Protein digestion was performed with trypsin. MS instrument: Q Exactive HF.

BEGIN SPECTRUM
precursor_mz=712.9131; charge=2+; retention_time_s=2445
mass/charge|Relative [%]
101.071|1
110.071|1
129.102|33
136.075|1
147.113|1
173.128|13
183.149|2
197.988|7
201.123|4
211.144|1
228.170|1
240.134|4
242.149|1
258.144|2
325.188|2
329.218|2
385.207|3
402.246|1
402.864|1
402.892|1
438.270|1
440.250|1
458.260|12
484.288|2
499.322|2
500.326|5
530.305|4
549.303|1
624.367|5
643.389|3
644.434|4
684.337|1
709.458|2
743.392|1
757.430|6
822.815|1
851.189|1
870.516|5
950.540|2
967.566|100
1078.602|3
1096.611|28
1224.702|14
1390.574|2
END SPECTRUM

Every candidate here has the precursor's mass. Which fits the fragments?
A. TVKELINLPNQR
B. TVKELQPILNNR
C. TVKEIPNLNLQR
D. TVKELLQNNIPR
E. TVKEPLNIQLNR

E; TVKEPLNIQLNR. b and y ions matched to peaks: 7 for A, 7 for B, 10 for C, 7 for D and 12 for E.

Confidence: 99%
Annotation:
- 101.071: immonium Q
- 173.128: a2
- 183.149: int PL-CO
- 201.123: b2
- 211.144: int PL
- 228.170: int VK
- 240.134: int KE-H2O
- 242.149: int IQ
- 258.144: int KE
- 325.188: int PLN
- 329.218: b3
- 402.246: y3
- 438.270: int PLNI
- 440.250: b4-H2O
- 458.260: b4
- 484.288: y8^2
- 530.305: y4
- 643.389: y5
- 757.430: y6
- 870.516: y7
- 950.540: y8-NH3
- 967.566: y8
- 1078.602: y9-H2O
- 1096.611: y9
- 1224.702: y10